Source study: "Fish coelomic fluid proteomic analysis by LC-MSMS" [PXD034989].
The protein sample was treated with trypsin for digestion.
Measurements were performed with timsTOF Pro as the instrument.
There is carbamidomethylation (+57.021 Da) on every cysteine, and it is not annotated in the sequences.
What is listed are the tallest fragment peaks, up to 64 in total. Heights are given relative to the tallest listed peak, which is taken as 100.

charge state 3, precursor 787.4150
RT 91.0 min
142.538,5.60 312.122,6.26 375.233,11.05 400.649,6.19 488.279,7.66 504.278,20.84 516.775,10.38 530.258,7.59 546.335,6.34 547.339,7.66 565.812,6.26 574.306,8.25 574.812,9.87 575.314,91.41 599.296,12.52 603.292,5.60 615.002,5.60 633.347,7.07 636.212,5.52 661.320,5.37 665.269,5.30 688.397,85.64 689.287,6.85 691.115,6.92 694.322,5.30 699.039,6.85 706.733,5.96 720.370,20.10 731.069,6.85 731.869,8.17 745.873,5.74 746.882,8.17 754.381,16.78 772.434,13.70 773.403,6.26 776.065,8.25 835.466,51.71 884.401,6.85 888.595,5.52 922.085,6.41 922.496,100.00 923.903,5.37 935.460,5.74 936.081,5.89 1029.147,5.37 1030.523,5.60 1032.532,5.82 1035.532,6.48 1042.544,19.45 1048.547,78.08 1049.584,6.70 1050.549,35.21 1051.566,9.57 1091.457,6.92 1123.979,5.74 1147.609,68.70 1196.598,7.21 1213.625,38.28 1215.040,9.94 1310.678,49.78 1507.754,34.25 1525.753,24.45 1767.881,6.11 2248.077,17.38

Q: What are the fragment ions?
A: y3 +SLR 375.233, y4 +E 504.278, y5 +A 575.314, y6 +I 688.397, y7 +F 835.466, y8 +S 922.496, y9 +Q 1050.549, y10 +Y 1213.625, y17++ 1042.544, b4 546.335, b6 +PE 772.434, b8 +FE 1048.547, b9 +V 1147.609, b9++ 574.306, b10 +Y 1310.678, b12 +QS 1525.753, y9-H2O 1032.532, y9-H2O++ 516.775, y10-NH3 1196.598, b8-H2O 1030.523, b12-H2O 1507.754, b12-H2O++ 754.381, b14-H2O 1767.881, b9++ isotope 574.812

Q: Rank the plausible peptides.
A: IYLRPEFEVYQSFIAESLR 99%

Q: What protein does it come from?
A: Alpha-2-antiplasmin isoform X1 (LOC106567902, A0A1S3LQW1, Salmo salar), residues 156 to 174; it is shared, with other genes numbering 1.

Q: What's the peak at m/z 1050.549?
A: The peak at m/z 1050.549 belongs to y9, i.e. the last 9 residues (QSFIAESLR), charge 1+.